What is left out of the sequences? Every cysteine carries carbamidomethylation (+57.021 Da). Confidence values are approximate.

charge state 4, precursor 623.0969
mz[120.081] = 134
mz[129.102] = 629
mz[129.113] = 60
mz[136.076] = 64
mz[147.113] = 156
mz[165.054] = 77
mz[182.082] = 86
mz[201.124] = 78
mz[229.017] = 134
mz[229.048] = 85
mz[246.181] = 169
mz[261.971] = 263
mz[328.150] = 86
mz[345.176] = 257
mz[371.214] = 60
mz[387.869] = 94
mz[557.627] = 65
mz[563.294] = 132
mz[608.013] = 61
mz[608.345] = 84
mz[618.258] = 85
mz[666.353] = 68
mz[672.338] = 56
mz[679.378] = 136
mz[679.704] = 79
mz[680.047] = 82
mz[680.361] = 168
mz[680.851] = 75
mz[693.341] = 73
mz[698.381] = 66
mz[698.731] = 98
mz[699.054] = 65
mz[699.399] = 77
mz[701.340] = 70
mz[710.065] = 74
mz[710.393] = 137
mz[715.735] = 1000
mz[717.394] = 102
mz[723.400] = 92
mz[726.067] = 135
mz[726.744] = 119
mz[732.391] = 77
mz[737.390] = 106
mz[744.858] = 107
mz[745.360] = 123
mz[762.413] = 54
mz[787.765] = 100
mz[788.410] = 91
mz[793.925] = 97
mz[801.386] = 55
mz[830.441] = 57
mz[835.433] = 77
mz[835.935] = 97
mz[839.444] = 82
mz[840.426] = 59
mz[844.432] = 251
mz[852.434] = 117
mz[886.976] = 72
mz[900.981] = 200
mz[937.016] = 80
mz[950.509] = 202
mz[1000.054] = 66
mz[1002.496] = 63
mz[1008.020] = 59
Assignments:
147.113	y1 +K
246.181	y2 +V
715.735	y19^3
787.765	y21^3 +TD
345.176	b3 +KTD
852.434	b15^2
129.102	y1-H2O
328.150	b3-NH3
120.081	immonium F
129.113	immonium R
Candidates:
1) KTDPRSMNSRVFIGNLNTLVVK (prob. 60%)
2) anything else (prob. 40%)
Precursor neutral mass: 2488.358 Da

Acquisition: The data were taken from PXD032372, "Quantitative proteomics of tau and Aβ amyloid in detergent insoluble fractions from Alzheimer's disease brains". Sample: Homo sapiens. Recorded for this sample: material: frontal cortex; clinical group: Alzheimer's disease. The digesting enzyme was Lys-N. Instrument used: Orbitrap Eclipse. Fragmentation used: HCD.